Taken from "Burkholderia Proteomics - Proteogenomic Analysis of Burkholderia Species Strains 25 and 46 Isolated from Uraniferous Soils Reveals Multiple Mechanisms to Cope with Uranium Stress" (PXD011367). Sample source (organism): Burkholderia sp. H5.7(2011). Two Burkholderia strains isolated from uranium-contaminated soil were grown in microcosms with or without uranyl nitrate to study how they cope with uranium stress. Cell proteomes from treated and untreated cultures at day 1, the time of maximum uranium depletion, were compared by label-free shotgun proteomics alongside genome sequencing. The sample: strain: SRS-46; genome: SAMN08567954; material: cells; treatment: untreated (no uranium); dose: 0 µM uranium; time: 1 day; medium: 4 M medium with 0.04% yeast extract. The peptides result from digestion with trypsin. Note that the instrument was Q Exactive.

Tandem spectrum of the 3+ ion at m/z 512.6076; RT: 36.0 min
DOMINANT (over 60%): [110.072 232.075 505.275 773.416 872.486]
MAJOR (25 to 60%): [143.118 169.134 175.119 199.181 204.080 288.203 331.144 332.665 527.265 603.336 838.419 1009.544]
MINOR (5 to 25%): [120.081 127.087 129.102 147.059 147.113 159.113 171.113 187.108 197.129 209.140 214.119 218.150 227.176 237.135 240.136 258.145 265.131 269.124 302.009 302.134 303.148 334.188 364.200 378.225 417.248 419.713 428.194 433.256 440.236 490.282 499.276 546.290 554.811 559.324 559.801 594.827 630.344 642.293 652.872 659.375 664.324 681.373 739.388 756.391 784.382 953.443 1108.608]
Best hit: (+43.01)-MGVPVHVNIEEIR
Posterior probability: 90%
Alternatives: none found
PTMs: carbamylation on the N-terminus; Elemental formula: C66H110N20O20S; Theoretical neutral mass: 1534.7926 Da; Bonds covered: 11 of 12; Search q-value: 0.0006; Observed mass: 1534.801 Da; Stretches of unproven order: M1-G2
Marked peaks: 110.072 [imm H], 773.416 [y6], 232.075 [b2], 505.275 [y8^2], 872.486 [y7], 603.336 [y10^2], 288.203 [y2], 331.144 [b3], 204.080 [a2], 175.119 [y1], 1009.544 [y8], 332.665 [b6^2], 527.265 [b5], 169.134 [internal VP-CO], 303.148 [a3], 237.135 [internal VH], 546.290 [y4], 334.188 [internal PVH], 659.375 [y5], 147.059 [a1], 197.129 [internal VP], 554.811 [y9^2], 756.391 [y6-NH3], 209.140 [internal VH-CO], 664.324 [b6], 433.256 [internal VPVH], 417.248 [y3], 428.194 [b4], 214.119 [internal VN], 652.872 [y11^2], 1108.608 [y9], 594.827 [y10-NH3^2]